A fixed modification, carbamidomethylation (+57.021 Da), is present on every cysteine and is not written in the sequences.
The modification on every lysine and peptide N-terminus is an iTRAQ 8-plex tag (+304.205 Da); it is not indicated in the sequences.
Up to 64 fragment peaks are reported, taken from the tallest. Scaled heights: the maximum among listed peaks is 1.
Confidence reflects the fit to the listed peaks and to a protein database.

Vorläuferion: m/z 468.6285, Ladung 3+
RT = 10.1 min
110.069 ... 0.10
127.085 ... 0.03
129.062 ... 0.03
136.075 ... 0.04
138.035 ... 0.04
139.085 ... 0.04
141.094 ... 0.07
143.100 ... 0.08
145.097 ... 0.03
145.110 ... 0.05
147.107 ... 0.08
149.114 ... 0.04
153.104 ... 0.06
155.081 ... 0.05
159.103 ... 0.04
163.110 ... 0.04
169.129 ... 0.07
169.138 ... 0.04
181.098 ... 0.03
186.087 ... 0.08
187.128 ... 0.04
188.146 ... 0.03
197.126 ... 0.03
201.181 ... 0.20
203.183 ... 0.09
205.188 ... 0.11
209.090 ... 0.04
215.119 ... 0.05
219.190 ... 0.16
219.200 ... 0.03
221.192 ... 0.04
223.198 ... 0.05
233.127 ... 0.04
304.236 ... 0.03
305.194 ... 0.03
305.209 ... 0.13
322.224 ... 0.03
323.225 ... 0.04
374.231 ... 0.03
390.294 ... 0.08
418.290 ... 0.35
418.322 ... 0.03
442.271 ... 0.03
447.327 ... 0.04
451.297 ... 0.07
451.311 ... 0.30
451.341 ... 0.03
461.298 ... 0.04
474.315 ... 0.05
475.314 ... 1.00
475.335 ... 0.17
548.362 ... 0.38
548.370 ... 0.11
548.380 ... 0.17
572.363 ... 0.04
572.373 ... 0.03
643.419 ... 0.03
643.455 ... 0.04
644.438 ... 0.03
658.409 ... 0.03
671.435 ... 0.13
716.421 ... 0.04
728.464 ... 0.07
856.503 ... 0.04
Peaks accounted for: 305.209: tag ion; 390.294: a1; 418.290: b1; 447.327: a2; 451.311: y1; 475.314: b2; 548.370: y2; 572.373: b3; 658.409: y3-18; 671.435: b4; 716.421: y4-17; 728.464: b5; 856.503: b6
Peptide call: LGPVGQPK
Probability correct: 99%
Other possibilities: nothing close
Modified residues: only the fixed ones | Molecular formula: C50[13C]14H110N16[15N]2O16 | Precursor error: -8.6 ppm | Intensity explained: 42%

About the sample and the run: Organism(s): Arachis hypogaea. Sample details: run type: fraction series; material: shell; extract: high-pH reversed-phase peptide fraction; itraq channels: mixed treatment conditions. For digestion, trypsin was used. The mass spectrometer was TripleTOF 5600.